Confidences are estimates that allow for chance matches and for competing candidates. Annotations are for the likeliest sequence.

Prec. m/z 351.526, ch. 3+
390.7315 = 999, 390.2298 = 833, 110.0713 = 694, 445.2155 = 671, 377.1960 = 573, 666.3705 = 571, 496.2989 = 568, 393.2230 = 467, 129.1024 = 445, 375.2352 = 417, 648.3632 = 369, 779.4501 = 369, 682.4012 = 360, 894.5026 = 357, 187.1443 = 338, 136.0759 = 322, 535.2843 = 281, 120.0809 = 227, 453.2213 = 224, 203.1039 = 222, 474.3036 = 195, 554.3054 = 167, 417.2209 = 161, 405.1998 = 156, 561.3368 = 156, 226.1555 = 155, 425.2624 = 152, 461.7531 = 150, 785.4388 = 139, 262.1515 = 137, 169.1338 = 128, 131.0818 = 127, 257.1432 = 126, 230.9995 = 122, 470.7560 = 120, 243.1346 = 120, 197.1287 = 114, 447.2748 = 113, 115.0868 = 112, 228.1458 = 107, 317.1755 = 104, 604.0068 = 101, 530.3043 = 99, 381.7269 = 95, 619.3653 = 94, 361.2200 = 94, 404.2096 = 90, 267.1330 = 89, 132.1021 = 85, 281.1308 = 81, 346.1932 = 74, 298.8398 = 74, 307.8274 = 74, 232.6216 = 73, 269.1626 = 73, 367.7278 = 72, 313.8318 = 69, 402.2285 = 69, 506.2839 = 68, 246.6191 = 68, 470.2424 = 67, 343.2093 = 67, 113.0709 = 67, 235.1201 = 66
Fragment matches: 110.0713 (immonium H), 132.1021 (y1), 203.1039 (b3^2), 246.6191 (b4^2), 281.1308 (b5-H2O^2), 343.2093 (int. VSR), 375.2352 (y3), 405.1998 (b3), 474.3036 (y4), 561.3368 (y5), 648.3632 (y6)
Likeliest peptide: [Gln->pyro-Glu]-QRHSSVSRL [0.99]
Formula: C43H73N17O14
Explained intensity: 18%
Bonds covered: 5 of 8
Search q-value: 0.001
From protein: Protein NPAT (NPAT, Q14207)
Taxon: Homo sapiens

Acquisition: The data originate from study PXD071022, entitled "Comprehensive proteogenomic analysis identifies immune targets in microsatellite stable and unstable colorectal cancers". Sample from Homo sapiens. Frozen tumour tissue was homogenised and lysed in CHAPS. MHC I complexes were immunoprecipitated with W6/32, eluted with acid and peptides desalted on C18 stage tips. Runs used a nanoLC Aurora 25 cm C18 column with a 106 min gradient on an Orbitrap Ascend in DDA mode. Sample conditions: material: primary tumor tissue (colon); clinical group: colorectal adenocarcinoma; extract: HLA class I peptides (W6/32 immunoprecipitation). Sample preparation did not include digestion with a protease. The experiment used Orbitrap Ascend as its mass spectrometer.